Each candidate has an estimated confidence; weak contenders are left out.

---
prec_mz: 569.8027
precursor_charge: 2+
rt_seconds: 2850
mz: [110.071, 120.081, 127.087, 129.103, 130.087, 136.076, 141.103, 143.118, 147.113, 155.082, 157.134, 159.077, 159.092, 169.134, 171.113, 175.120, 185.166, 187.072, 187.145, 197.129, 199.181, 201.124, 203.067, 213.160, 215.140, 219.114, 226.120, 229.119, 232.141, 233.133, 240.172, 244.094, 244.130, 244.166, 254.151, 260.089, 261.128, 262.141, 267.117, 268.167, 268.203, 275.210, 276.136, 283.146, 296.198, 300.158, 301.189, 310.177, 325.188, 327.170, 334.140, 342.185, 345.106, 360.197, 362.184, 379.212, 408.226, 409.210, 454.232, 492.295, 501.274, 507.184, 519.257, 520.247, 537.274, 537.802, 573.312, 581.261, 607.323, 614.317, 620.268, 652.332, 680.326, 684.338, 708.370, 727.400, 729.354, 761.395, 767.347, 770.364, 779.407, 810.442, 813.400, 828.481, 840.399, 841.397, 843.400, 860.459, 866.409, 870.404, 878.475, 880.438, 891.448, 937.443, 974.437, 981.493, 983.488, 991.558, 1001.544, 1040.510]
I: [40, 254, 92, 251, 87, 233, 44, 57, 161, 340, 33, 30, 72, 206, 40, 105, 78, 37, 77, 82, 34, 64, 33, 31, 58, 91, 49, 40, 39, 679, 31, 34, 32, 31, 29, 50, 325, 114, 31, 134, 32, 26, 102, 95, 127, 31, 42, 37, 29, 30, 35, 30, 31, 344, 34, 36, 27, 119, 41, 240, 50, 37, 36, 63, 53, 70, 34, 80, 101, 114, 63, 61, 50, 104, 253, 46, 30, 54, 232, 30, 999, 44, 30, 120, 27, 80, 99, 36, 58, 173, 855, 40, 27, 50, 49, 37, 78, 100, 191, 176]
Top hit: M(+15.99)LVATN(+0.98)LFGR (99%)
Modifications: oxidation on M1 and deamidation on N6
Elemental formula: C50H83N13O15S
Monoisotopic mass: 1137.5852 Da
Precursor error: +4.9 ppm
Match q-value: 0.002
What each peak is: 779.407 y7 | 878.475 y8 | 233.133 a2 | 360.197 b3 | 261.128 b2 | 120.081 imm(F) | 708.370 y6 | 492.295 y4 | 296.198 b3-CH4SO | 175.120 y1 | 607.323 y5 | 991.558 y9 | 197.129 b2-CH4SO | 185.166 internal-LV-CO | 537.802 precursor-CH4SO++ | 201.124 internal-N(+0.98)L-CO | 143.118 internal-VA-CO | 761.395 y7-H2O | 229.119 internal-N(+0.98)L | 171.113 internal-VA | 232.141 y2 | 379.212 y3 | 860.459 y8-H2O | 362.184 y3-NH3 | 213.160 internal-LV | 342.185 b3-H2O

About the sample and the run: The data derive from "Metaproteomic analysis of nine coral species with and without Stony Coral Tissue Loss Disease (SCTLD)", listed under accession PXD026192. Coral skeleton with tissue was lysed in 5% SDS by brushing and tip sonication, then reduced (DTT), alkylated (CAA) and trypsin-digested on micro S-traps; label-free bottom-up LC-MS/MS on an Orbitrap Fusion Lumos. Recorded for this sample: organism: Pseudodiploria clivosa; material: coral nubbin (tissue with skeleton). Digested with trypsin. Spectra were acquired on Orbitrap Fusion Lumos.